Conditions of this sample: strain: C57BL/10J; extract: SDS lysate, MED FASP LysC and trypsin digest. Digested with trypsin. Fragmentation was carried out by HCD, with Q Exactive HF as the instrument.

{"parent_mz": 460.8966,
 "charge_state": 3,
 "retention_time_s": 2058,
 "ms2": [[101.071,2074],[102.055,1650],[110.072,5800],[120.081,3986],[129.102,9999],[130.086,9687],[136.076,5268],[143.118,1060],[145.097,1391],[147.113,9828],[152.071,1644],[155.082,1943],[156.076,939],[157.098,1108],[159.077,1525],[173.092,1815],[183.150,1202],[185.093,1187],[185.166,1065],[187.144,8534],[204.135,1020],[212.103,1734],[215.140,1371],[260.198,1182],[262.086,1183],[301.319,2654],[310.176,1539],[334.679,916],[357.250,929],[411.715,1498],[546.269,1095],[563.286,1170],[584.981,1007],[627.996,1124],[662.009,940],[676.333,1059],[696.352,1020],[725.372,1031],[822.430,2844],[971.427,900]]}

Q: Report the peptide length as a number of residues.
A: Peptide length = 13 residues.

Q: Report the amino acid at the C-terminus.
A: K, that is, lysine.

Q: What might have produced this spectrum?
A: {"PNM[+15.9949]VTPGHACPIK": "99%"}

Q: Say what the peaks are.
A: immonium H (110.07) | y(1)-H2O+ (129.10) | y(1)-NH3+ (130.09) | y(1)+ (147.11) | b(2)+ (212.10) | y(2)+ (260.20) | y(6)++ (334.68) | y(3)+ (357.25) | y(8)++ (411.72) | y(7)+ (725.37) | y(8)+ (822.43)

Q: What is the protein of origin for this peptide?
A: Fructose-bisphosphate aldolase C (Aldoc, P05063), residues 231 to 243.

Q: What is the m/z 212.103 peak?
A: Peak at m/z 212.103, assigned b(2)+: the first 2 residues (PN), charge 1+.

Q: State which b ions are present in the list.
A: b2.